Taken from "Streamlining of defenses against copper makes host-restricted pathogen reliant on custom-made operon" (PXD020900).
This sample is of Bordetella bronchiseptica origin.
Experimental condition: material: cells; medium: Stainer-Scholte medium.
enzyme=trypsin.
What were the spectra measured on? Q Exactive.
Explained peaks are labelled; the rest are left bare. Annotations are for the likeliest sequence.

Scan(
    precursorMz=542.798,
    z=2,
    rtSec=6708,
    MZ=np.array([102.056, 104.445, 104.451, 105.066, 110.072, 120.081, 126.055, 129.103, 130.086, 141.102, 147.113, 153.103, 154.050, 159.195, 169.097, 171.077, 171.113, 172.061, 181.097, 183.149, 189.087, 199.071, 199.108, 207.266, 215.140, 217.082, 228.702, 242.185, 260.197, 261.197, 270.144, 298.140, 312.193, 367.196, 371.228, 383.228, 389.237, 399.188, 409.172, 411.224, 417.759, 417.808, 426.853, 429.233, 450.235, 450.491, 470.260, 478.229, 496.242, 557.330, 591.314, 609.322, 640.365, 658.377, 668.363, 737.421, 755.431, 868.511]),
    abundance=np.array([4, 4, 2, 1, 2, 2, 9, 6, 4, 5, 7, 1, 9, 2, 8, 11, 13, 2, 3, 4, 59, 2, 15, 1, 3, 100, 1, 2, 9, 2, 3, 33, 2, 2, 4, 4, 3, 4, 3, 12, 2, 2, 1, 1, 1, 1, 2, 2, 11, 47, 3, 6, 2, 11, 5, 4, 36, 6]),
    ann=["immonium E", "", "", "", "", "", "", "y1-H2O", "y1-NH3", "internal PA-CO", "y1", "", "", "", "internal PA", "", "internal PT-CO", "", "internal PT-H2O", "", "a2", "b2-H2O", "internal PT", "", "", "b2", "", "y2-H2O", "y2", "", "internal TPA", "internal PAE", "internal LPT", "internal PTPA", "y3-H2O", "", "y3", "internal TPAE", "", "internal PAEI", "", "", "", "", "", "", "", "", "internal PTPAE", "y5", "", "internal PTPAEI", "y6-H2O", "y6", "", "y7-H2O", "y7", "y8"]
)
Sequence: SELPTPAEIK
Match probability: 99%
Modified residues: none
Explained intensity: 84%
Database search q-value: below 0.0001
From protein: ATP-dependent Clp protease ATP-binding subunit ClpX (clpX, Q7WK82)
Residues: 62-71
Organism: Bordetella bronchiseptica